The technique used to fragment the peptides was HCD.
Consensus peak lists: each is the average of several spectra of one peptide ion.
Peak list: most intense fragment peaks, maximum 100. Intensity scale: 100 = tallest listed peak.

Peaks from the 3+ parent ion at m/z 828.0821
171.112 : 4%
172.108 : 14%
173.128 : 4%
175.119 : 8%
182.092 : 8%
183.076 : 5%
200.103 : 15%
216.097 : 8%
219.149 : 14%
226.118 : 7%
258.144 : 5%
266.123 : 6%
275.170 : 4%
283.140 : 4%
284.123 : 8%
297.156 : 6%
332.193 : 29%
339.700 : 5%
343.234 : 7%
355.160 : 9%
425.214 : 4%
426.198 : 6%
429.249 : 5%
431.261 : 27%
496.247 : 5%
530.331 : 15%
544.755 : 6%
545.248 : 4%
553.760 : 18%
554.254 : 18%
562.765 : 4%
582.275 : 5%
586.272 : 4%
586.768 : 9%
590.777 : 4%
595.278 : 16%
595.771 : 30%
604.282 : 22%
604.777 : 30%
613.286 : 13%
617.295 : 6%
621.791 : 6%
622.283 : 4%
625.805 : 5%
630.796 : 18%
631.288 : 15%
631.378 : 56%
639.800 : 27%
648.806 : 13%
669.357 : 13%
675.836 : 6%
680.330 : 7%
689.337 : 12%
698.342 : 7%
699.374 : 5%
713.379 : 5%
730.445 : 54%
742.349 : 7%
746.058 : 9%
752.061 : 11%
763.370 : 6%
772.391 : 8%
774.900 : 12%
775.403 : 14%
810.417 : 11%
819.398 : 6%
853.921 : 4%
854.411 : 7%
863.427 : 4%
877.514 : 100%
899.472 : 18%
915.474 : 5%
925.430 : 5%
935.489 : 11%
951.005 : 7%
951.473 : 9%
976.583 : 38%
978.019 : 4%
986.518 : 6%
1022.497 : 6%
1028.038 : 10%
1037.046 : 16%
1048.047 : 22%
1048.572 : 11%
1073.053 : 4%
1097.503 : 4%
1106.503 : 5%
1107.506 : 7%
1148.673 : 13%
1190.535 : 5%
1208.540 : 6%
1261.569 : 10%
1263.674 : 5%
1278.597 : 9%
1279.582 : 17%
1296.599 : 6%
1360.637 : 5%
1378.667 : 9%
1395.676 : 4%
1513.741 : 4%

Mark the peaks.
275.170: y2 +QK
332.193: y3 +G
431.261: y4 +V
530.331: y5 +V
631.378: y6 +T
730.445: y7 +V
877.514: y8 +F
976.583: y9 +V
1148.673: y11 +TA
200.103: b2 +QA
258.144: y2-NH3
182.092: b2-H2O
183.076: b2-NH3
283.140: b3-H2O
284.123: b3-NH3
355.160: b4-NH3
425.214: b5-H2O
426.198: b5-NH3
172.108: a2

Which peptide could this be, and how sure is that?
{"QATAAVMVS[GG]MDDTAVFVTVVGQK": 0.99}

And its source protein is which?
Polyribonucleotide nucleotidyltransferase (pnp, P05055), residues 26 to 48.

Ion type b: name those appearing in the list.
b2.